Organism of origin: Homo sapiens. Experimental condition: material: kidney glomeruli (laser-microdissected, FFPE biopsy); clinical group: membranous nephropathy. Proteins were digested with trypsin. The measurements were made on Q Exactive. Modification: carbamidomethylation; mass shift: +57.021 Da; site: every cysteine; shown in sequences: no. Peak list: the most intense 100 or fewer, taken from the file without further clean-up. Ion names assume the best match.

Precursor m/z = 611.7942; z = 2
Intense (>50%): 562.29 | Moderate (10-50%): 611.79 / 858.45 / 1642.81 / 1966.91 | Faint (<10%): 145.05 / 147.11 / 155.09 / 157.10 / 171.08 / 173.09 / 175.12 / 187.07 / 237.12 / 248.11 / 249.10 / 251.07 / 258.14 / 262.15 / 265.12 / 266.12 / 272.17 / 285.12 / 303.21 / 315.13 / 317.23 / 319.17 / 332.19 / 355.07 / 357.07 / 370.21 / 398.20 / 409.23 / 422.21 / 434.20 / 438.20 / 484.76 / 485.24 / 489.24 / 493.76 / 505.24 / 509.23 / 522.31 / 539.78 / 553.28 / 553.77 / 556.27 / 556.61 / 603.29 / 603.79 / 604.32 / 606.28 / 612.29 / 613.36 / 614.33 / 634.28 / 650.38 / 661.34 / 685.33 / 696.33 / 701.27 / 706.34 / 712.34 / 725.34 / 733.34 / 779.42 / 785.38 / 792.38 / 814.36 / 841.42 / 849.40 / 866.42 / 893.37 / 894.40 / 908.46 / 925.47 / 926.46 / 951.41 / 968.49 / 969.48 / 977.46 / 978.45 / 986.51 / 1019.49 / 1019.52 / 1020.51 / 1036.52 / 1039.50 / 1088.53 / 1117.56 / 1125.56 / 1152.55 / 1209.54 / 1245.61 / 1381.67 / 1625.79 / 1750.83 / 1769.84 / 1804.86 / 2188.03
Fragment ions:
175.12: y_1 +R
272.17: y_2 +P
409.23: y_3 +H
522.31: y_4 +I
650.38: y_5 +Q
779.42: y_6 +E
908.46: y_7 +E
1036.52: y_8 +Q
187.07: b_2 +AD
315.13: b_3 +Q
701.27: b_6 +EEQ
814.36: b_7 +I
951.41: b_8 +H
1019.49: y_8-17
603.29: p-17^2
611.79: p^2
603.79: p-17^2 M+1
612.29: p^2 M+1
Potential peptides:
* ADQEEQIHPR	0.90
Modifications: none | Precursor error: +0.0 ppm | Bond coverage: 8 of 9 | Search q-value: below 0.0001 | Taxon: Homo sapiens | Neutral mass: 1221.574 Da